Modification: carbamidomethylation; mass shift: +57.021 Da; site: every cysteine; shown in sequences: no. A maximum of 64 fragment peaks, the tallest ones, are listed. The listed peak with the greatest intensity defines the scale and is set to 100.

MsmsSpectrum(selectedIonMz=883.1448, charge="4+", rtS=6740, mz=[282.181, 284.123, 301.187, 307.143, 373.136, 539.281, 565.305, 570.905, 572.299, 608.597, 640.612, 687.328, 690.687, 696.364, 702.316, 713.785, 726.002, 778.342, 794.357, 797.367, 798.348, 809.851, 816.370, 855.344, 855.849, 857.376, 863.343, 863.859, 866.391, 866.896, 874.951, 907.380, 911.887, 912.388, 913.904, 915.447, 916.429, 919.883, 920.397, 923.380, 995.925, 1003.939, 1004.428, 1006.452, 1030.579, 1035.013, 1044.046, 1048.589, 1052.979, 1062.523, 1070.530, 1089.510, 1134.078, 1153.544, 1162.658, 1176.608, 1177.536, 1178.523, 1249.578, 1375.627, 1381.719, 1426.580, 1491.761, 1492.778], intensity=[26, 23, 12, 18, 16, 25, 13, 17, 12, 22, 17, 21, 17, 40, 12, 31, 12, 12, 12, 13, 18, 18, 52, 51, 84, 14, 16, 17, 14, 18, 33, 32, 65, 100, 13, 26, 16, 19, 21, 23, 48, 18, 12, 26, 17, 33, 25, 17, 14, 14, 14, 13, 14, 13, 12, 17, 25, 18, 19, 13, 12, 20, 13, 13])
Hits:
  AHCLSEVEHDTM[+31.9898]PADLPAIAADFVEDQEVCK [0.35]
Observed mass: 3528.550 Da
Marked peaks: 907.38 y7; 1006.45 y8; 919.88 b16²⁺; 1003.94 b18²⁺; 307.14 y2; 863.34 b15²⁺; 797.37 b7; 778.34 y6

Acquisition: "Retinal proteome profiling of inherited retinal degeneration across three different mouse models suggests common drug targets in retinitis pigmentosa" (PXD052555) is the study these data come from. The sample material stems from Mus musculus. Protein digestion was performed with trypsin. Precursors were fragmented using HCD; instrument: Q Exactive.